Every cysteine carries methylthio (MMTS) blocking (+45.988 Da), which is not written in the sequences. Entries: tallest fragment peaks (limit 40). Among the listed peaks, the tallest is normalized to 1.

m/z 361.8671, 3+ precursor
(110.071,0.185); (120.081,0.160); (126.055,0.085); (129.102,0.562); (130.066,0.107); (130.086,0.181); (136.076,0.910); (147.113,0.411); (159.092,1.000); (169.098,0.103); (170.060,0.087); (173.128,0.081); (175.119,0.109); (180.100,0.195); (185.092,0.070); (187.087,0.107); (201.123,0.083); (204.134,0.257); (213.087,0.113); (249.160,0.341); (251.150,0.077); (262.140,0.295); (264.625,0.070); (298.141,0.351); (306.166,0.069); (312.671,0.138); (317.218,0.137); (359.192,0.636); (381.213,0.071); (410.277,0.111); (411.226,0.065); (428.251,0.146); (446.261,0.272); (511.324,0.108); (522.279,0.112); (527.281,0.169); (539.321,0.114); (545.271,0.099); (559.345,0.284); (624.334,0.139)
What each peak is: [(147.113, "y1 +K"), (262.140, "y2 +D"), (359.192, "y3 +P"), (180.100, "y3++"), (545.271, "y4 +W"), (410.277, "b4"), (539.321, "b5 +E"), (129.102, "y1-H2O"), (130.086, "y1-NH3"), (264.625, "y4-NH3++"), (511.324, "a5"), (298.141, "int PAE"), (411.226, "int LPAE"), (159.092, "immonium W")]
Putative IDs:
1. KLPAEWPDK (99%)
Modifications: none
Molecular formula: C51H78N12O14
Theoretical neutral mass: 1082.5760 Da
Error: +3.2 ppm
Bond coverage: 5 of 8
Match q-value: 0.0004
Source protein: Prostaglandin reductase 1 (Ptgr1, P97584)
Protein positions: 104-112
Order not fixed by the main ion series: K1-A4

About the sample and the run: The biological source of the sample is Rattus norvegicus. Sample conditions: strain: BXH6 recombinant inbred; material: liver; genotype: Tuft1 nonsense mutant. Enzyme used for proteolysis: trypsin. MS2 spectra: HCD, acquired on Orbitrap Exploris 480.